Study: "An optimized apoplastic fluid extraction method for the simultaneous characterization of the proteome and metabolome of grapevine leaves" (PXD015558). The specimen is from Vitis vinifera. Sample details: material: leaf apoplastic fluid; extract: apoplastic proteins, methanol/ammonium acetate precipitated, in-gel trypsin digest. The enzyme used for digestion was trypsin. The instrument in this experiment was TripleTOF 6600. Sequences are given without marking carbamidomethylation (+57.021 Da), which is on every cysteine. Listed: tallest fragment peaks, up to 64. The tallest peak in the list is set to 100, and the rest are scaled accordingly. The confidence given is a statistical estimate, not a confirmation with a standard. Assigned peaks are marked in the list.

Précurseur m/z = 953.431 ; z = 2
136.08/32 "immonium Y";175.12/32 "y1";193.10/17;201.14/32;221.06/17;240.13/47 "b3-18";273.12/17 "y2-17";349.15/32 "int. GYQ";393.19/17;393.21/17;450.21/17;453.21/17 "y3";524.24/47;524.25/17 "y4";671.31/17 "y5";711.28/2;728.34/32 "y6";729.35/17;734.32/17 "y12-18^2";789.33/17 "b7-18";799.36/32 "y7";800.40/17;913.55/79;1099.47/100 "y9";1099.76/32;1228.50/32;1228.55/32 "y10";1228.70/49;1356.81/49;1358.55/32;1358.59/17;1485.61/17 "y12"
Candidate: VTGYQEEWNAGFAYDR
Assignment confidence: secure
PTMs: none; Formula: C86H116N22O28; Theoretical neutral mass: 1904.8329 Da; Share of listed intensity explained: 48%; Bond coverage: 9 of 15; Order taken from the database: V1-Y4, Q5-E6, W8-N9, Y14-D15